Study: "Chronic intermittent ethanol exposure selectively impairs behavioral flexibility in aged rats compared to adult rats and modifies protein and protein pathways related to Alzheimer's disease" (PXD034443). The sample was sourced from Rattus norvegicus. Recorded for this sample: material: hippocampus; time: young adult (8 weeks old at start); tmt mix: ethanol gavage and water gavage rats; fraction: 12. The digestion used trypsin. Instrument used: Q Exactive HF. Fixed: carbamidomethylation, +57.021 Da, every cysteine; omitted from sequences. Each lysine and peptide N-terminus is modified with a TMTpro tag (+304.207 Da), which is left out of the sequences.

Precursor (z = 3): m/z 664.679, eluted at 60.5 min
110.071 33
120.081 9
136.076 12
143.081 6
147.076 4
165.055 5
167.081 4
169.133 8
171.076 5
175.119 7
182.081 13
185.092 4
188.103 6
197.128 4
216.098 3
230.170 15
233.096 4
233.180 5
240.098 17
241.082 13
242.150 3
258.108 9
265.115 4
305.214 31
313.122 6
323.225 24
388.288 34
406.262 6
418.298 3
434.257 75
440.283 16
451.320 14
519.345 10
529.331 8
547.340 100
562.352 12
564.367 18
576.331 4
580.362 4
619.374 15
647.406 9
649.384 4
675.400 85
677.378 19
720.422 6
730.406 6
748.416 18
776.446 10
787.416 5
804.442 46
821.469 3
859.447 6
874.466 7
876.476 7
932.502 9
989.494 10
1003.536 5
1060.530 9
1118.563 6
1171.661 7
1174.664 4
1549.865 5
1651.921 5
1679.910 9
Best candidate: ELQEQADKEMY
Conf.: high
Modifications: only the fixed ones | Chemical formula: C74[13C]14H140N16[15N]4O29S | Calculated mass: 1991.0167 Da | Bonds covered: 9 of 10 | Stretches of unproven order: K8-E9
Labelled peaks: 547.340 -> b2 | 675.400 -> b3 | 434.257 -> b1 | 804.442 -> b4 | 305.214 -> whole tag | 677.378 -> internal DKE | 748.416 -> internal ADKE | 240.098 -> internal QE-H2O | 619.374 -> internal ADK | 182.081 -> y1 | 562.352 -> internal KE | 136.076 -> imm Y | 989.494 -> y5 | 776.446 -> a4 | 519.345 -> a2 | 1679.910 -> b9 | 647.406 -> a3 | 258.108 -> internal QE | 1060.530 -> y6 | 932.502 -> b5 | 529.331 -> b2-H2O | 874.466 -> y4 | 313.122 -> y2 | 1118.563 -> b7 | 406.262 -> a1 | 1003.536 -> b6 | 787.416 -> b4-NH3 | 1651.921 -> a9 | 242.150 -> internal LQ